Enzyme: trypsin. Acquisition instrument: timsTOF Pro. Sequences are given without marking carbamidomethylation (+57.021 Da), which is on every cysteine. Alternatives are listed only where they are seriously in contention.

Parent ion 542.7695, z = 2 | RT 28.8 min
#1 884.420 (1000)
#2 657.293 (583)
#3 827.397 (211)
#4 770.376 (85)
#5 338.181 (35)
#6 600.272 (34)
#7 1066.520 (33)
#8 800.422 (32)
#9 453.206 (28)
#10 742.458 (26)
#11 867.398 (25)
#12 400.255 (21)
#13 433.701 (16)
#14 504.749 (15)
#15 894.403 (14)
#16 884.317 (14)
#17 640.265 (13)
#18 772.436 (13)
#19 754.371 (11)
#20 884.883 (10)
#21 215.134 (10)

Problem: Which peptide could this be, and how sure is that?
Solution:
* SLGGIGFDYR	99%

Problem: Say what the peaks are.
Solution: y2 (338.181); y3 (453.206); y4 (600.272); y5-NH3 (640.265); y5 (657.293); y6 (770.376); y7 (827.397); y8-NH3 (867.398); y8 (884.420)

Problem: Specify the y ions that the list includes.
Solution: y2, y3, y4, y5, y6, y7 and y8.

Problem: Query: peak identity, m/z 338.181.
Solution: m/z 338.181, ion y2, the last 2 residues (YR), charge 1+.

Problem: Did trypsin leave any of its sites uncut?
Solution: Zero.